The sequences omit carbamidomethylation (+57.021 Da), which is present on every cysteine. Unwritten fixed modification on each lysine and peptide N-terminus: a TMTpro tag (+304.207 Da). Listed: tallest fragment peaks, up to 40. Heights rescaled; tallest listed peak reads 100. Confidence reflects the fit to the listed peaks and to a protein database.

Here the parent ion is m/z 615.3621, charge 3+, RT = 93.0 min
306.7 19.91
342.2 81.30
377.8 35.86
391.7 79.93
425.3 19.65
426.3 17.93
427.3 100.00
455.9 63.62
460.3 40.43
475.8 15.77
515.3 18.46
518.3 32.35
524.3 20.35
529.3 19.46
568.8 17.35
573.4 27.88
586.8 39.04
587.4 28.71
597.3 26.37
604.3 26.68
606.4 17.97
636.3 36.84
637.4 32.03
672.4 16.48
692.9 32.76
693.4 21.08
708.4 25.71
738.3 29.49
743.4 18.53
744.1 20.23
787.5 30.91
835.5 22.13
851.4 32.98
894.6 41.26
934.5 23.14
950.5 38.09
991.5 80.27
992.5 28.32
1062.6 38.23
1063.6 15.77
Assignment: HGLAVAGFDVLTALR (0.99)
Elemental formula: C78[13C]7H139N21[15N]2O22; Explained intensity: 61%; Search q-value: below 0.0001; Organism: Streptomyces formicae; Measured neutral mass: 1843.064 Da; Order not fixed by the main ion series: H1-L3, A4-V5, A13-R15
Fragment matches:
  427.3 b6++
  342.2 b4++ or y3-NH3
  991.5 y9
  391.7 b5++
  455.9 b7++
  460.3 y4
  586.8 b9++
  1062.6 y10
  636.3 b10++
  692.9 b11++
  787.5 y7
  992.5 y9 13C
  573.4 y5
  934.5 y8
  835.5 b14++ or b6-H2O
  306.7 b3++
  529.3 b8++
  743.4 b12++
  672.4 y6
  1063.6 y10 13C

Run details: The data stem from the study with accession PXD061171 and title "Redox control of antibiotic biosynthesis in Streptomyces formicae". Material from Streptomyces formicae was analysed. Recorded for this sample: material: whole-cell biomass; medium: SFM agar; time: 5 days growth. Protease for the digest: trypsin. The measurements used Orbitrap Eclipse as the mass spectrometer and CID for fragmentation. Low-resolution MS/MS; allow 0.5 m/z on fragment masses.